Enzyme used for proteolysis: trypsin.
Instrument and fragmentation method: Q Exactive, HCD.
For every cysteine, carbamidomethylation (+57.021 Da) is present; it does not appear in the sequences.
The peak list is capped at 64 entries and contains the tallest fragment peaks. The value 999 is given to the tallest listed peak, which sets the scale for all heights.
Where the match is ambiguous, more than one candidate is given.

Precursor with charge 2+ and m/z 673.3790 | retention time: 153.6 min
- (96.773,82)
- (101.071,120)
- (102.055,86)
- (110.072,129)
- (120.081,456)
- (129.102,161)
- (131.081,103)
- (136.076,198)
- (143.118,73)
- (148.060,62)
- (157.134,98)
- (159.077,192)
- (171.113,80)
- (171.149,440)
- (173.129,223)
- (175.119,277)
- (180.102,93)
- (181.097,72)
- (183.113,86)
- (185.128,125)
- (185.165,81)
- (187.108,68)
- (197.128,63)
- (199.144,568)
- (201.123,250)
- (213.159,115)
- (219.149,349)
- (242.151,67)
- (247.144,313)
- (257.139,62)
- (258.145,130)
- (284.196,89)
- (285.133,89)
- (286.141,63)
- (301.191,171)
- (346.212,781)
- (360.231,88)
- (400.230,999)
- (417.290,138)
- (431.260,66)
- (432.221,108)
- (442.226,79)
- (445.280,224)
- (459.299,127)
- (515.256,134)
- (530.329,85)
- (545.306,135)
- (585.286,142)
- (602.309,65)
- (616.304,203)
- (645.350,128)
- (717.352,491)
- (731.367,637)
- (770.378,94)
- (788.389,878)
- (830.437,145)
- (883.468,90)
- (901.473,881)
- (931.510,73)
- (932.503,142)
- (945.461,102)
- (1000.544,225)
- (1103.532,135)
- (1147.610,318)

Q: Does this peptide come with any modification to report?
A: The answer is no.

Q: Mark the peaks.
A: 175.119 [y1 +R]; 400.230 [y3 +PQ]; 515.256 [y4 +D]; 616.304 [y5 +T]; 717.352 [y6 +T]; 788.389 [y7 +A]; 901.473 [y8 +L]; 1000.544 [y9 +V]; 1147.610 [y10 +F]; 199.144 [b2 +VV]; 346.212 [b3 +F]; 445.280 [b4 +V]; 770.378 [y7-H2O]; 883.468 [y8-H2O]; 171.149 [a2]; 157.134 [int(LA-CO)]; 185.128 [int(LA)]; 185.165 [int(VL-CO)]; 213.159 [int(VL)]; 219.149 [int(VF-CO)]; 247.144 [int(VF)]; 284.196 [int(VLA)]; 459.299 [int(VFVL)]; 101.071 [Imm-Q]; 120.081 [Imm-F]

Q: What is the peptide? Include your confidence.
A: VVFVLATTDPQR, 99%

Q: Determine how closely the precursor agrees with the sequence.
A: Error +2.4 ppm vs. calculated m/z 673.3774.

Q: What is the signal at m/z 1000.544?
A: m/z 1000.544 represents y9, namely the last 9 residues (VLATTDPQR), charge 1+.